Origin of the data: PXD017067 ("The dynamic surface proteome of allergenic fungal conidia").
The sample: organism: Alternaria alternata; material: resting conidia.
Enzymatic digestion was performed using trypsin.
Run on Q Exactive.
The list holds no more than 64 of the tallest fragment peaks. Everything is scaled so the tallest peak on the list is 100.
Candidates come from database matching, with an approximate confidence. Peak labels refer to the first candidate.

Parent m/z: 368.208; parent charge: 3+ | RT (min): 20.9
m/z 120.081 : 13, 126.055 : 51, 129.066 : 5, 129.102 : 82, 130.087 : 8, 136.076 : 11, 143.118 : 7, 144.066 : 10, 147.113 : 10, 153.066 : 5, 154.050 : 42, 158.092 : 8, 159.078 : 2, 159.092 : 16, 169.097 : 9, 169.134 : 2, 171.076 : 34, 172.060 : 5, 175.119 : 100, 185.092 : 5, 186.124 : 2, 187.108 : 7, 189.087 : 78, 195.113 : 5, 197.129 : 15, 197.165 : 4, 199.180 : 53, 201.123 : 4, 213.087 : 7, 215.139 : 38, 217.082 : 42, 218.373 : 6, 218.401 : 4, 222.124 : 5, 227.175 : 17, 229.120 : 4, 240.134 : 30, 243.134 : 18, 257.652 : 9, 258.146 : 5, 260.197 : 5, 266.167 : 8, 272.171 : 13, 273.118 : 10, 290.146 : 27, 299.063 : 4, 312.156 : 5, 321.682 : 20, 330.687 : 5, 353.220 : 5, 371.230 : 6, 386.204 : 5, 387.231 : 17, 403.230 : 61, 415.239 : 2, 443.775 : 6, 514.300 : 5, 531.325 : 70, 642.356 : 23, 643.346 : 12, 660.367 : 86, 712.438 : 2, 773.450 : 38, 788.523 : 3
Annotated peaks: 175.119: y(1) +R | 290.146: y(2) +D | 403.230: y(3) +I | 531.325: y(4) +K | 266.167: y(4)^2 | 660.367: y(5) +E | 330.687: y(5)^2 | 773.450: y(6) +L | 387.231: y(6)^2 | 443.775: y(7)^2 +L | 217.082: b(2) +SE | 158.092: y(1)-17 | 273.118: y(2)-17 | 386.204: y(3)-17 | 514.300: y(4)-17 | 257.652: y(4)-17^2 | 642.356: y(5)-18 | 643.346: y(5)-17 | 321.682: y(5)-18^2 | 312.156: b(3)-18 | 189.087: a(2) | 199.180: int LL-28 | 201.123: int ID-28 | 215.139: int EL-28 | 227.175: int LL | 229.120: int ID | 240.134: int EK-18 | 243.134: int EL | 258.146: int EK | 353.220: int LEK-18 | 371.230: int LEK
Top hit: SELLEKIDR (prob. 0.99)
Mods: none
Matched intensity: 67%
Cleavages seen: 7 of 8
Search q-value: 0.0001
Measured neutral mass: 1101.602 Da
Order not fixed by the main ion series: S1-E2